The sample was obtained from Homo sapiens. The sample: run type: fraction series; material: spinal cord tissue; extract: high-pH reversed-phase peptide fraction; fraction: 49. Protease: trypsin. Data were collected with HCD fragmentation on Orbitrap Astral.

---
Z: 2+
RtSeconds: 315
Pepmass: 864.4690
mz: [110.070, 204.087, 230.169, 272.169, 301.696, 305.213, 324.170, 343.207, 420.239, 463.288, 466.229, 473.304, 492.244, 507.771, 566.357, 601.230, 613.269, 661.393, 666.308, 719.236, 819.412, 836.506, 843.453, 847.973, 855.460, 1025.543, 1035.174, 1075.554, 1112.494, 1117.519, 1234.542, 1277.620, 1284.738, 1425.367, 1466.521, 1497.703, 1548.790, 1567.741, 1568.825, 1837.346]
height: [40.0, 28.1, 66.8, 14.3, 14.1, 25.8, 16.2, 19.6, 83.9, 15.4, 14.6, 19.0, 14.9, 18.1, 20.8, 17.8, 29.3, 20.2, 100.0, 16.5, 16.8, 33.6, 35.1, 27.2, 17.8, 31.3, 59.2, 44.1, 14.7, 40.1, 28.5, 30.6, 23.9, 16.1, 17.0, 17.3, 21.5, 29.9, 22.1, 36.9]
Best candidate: (tmtpro)-DLQELGDSDK(tmtpro)
Confidence: secure, 99%
Mods: a TMTpro tag on the N-terminus and a TMTpro tag on K10
Formula: C61[13C]14H124N14[15N]4O27
Calculated monoisotopic mass: 1726.9234 Da
Mass error: +0.0 ppm
Explained intensity: 21%
Bonds covered: 5 of 9
Source protein: Neural cell adhesion molecule L1 (L1CAM, P32004)
Position in protein: 559-568
Species: Homo sapiens
Neutral mass: 1726.923 Da
Residues whose order the peaks leave open: L2-Q3, E4-D7
Identified fragments:
- y2, 566.357
- b1, 420.239
- b3, 661.393
- b7, 1075.554
- b9, 1277.620
- precursor-H2O^2+, 855.460
- intact tag, 305.213